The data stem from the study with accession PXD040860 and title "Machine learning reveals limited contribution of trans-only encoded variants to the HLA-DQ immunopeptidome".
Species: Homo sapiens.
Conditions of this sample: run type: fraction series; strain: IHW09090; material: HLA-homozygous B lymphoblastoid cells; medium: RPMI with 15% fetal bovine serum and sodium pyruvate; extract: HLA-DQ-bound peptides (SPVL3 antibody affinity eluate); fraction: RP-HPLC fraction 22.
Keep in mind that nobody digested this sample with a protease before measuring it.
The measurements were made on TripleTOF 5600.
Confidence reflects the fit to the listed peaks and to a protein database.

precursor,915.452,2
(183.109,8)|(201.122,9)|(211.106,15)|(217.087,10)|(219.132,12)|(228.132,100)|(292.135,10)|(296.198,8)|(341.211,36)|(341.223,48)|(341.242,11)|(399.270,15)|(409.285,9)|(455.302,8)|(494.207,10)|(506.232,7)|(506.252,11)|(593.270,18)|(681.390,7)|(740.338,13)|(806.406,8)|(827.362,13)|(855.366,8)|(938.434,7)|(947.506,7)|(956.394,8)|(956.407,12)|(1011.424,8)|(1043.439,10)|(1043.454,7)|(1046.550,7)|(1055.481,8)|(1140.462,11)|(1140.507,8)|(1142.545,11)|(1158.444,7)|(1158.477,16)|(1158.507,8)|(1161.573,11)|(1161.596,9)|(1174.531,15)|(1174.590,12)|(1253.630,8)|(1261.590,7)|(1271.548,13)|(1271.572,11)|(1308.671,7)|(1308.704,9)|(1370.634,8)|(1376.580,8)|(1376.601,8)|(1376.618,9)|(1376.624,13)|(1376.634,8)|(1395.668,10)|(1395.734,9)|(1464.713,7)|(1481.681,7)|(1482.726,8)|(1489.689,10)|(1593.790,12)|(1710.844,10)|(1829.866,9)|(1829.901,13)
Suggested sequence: INLIDSPGHVDFSSEVT - 0.99
Modifications: none
Chemical formula: C80H124N20O29
Calculated mass: 1828.8843 Da
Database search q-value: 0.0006
Organism: Homo sapiens
Assignments:
m/z 219.132: y2
m/z 1174.531: y11
m/z 1261.590: y12
m/z 1376.601: y13
m/z 1489.689: y14
m/z 228.132: b2
m/z 341.223: b3
m/z 947.506: b9
m/z 1046.550: b10
m/z 1161.596: b11
m/z 1308.671: b12
m/z 1395.668: b13
m/z 1482.726: b14
m/z 1710.844: b16
m/z 201.122: y2-H2O
m/z 211.106: b2-NH3
m/z 1464.713: b14-H2O
m/z 1829.901: prec